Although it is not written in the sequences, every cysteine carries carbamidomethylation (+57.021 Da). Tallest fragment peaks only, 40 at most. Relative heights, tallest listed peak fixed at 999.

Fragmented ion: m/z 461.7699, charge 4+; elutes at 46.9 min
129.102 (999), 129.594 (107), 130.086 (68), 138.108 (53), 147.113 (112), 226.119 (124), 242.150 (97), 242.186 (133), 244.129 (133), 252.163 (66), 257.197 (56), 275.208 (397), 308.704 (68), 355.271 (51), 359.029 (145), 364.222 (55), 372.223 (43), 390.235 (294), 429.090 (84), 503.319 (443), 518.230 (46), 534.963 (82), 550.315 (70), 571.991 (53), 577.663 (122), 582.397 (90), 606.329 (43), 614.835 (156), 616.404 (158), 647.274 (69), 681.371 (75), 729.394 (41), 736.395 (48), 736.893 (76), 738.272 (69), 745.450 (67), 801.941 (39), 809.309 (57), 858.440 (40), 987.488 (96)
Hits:
1) LKIQVKEMEELLDKK (confidence 99%)
Molecular formula: C82H146N20O25S
Monoisotopic mass: 1843.0489 Da
Precursor error: +0.9 ppm
Share of listed intensity explained: 84%
Cleavages seen: 11 of 14
Protein match: Coiled-coil domain-containing protein 102B (CCDC102B, Q68D86)
Residues: 383-397
Organism: Homo sapiens
Measured neutral mass: 1843.050 Da
Stretches of unproven order: K6-E9
Fragment assignments: y1-H2O 129.102, y4 503.319, y2 275.208, y3 390.235, y5 616.404, b10^2 614.835, int(DK) 244.129, b2 242.186, y14^3 577.663, y1 147.113, y2-NH3^2 129.594, int(IQ) 242.150, b5 582.397, y13^3 534.963, y12-NH3^2 736.893, y11^2 681.371, b9^2 550.315, y1-NH3 130.086, y5^2 308.704, y6 745.450, y4^2 252.163, y2-H2O 257.197, y6-H2O^2 364.222, y2^2 138.108, b3 355.271, y12-H2O^2 736.395, int(KEME) 518.230, y3-H2O 372.223, y13^2 801.941

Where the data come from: This sample is of Homo sapiens origin. Digest: trypsin. How were the ions fragmented? By HCD.